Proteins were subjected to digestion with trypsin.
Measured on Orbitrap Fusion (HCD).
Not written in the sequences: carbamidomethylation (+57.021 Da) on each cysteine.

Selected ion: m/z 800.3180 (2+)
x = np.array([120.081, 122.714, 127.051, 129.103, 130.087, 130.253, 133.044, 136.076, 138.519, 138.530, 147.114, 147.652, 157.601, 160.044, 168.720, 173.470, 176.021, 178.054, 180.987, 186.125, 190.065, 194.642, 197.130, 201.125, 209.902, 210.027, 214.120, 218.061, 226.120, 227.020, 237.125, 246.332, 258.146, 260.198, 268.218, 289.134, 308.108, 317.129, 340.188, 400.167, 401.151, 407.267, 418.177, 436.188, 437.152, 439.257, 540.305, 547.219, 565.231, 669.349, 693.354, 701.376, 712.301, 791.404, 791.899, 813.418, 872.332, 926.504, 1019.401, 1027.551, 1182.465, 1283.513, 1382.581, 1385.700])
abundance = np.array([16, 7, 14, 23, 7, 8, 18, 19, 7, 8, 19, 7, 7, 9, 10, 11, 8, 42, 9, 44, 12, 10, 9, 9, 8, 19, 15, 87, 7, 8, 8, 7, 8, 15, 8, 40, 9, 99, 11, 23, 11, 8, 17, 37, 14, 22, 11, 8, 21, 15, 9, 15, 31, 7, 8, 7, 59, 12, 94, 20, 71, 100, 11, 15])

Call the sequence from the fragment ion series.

Precursor m/z 800.3180 at 2+ works out to 1598.621 Da neutral mass.

y fragments, read from the C-terminus, starting with one water and one proton (19.018):
y1 147.114: +128.096 = K
y3 436.188: +289.074 = a gap consistent with C(+57.02) + E
y4 565.231: +129.043 = E
y5 712.301: +147.070 = F
y6 872.332: +160.031 = C(+57.02)
y7 1019.401: +147.069 = F
y8 1182.465: +163.064 = Y
y9 1283.513: +101.048 = T
y10 1382.581: +99.068 = V
From the last y ion to the intact peptide (MH+): 217.05 = a gap consistent with C(+57.02) + G

Series: b; read from: N-terminus; start: a proton (1.007):
b2 218.061: +217.054 = a gap consistent with C(+57.02) + G
b3 317.129: +99.068 = V
b4 418.177: +101.048 = T

These steps get as far as [gap 217.054]VTYFCFE[gap 289.074]K, leaving the gaps open.

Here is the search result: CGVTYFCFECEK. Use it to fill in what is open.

C[Carbamidomethyl]G accounts for the 217.054 gap (calc. 217.052).
C[Carbamidomethyl]E accounts for the 289.074 gap (calc. 289.073).
Calculated mass 1598.620 Da; observed 1598.621 Da.

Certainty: 99%
Ions assigned: 120.081 immonium F, 129.103 y1-H2O, 130.087 y1-NH3, 133.044 a1, 136.076 immonium Y, 147.114 y1, 190.065 a2, 201.125 int VT, 218.061 b2, 258.146 y2-H2O, 289.134 a3, 308.108 int FC, 317.129 b3, 400.167 b4-H2O, 418.177 b4, 436.188 y3, 437.152 int CFE, 547.219 y4-H2O, 565.231 y4, 712.301 y5, 872.332 y6, 1019.401 y7, 1182.465 y8, 1283.513 y9, 1382.581 y10